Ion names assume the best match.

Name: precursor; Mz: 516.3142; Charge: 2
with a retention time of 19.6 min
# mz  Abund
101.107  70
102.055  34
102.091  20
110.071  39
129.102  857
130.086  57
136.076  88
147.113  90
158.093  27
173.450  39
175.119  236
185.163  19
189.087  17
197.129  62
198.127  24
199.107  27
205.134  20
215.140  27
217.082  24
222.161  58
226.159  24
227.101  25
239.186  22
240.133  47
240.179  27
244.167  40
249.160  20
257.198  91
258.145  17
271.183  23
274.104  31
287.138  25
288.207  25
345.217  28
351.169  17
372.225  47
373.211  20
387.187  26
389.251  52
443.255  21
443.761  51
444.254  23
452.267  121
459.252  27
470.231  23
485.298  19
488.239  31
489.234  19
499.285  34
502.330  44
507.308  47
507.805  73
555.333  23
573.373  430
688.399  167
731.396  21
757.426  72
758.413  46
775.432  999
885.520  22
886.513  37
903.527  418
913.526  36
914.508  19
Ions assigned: 101.107 a1, 158.093 y1-NH3, 175.119 y1, 197.129 internal-LT-H2O, 215.140 internal-LT, 239.186 b2-H2O, 257.198 b2, 274.104 internal-SDA, 372.225 y3-NH3, 387.187 internal-SDAL, 389.251 y3, 452.267 y8++, 459.252 b4, 502.330 y4, 507.308 precursor-H2O++, 507.805 precursor-NH3++, 573.373 y5, 688.399 y6, 757.426 y7-H2O, 775.432 y7, 885.520 y8-H2O, 903.527 y8
Peptide call: KKSDALTLR (almost certain, 99%)
Elemental formula: C44H82N14O14
Matched intensity: 59%
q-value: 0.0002
From protein: V-type proton ATPase subunit D (Atp6v1d, P57746)
Neutral mass: 1030.614 Da

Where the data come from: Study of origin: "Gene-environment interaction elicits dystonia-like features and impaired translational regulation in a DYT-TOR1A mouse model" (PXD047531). The sample was taken from Mus musculus. The protease here was trypsin. Setup: Orbitrap Fusion, HCD.